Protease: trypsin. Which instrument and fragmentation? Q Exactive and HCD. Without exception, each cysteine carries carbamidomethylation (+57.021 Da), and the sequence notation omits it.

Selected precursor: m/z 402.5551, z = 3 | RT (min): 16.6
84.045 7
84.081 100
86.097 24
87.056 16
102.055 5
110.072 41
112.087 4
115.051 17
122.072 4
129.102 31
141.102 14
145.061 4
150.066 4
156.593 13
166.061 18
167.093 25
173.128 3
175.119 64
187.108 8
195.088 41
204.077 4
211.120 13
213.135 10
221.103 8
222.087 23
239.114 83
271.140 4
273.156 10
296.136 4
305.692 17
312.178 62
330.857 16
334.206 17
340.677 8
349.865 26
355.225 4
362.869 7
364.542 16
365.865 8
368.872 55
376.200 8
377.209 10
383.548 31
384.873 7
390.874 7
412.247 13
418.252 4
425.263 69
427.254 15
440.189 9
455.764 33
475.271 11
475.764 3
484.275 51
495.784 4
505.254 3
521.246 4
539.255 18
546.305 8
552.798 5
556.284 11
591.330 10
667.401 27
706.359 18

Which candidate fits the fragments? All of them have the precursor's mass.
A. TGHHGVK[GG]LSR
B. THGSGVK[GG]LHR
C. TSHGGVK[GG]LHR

Result: B, THGSGVK[GG]LHR. Matched ions (b and y): 4 for A, 14 for B and 11 for C.

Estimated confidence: firm
Explained peaks: 175.119 is y1; 312.178 is y2; 156.593 is y2++; 425.263 is y3; 213.135 is y3++; 667.401 is y4; 334.206 is y4++; 412.247 is y6++; 455.764 is y7++; 484.275 is y8++; 368.872 is y9+++; 239.114 is b2; 296.136 is b3; 440.189 is b5; 539.255 is b6; 475.271 is y8-H2O++; 475.764 is y8-NH3++; 221.103 is b2-H2O; 521.246 is b6-H2O; 211.120 is a2; 145.061 is internal GS; 167.093 is internal HG-CO; 195.088 is internal HG; 86.097 is imm(L/I); 110.072 is imm(H); 112.087 is imm(R-NH3)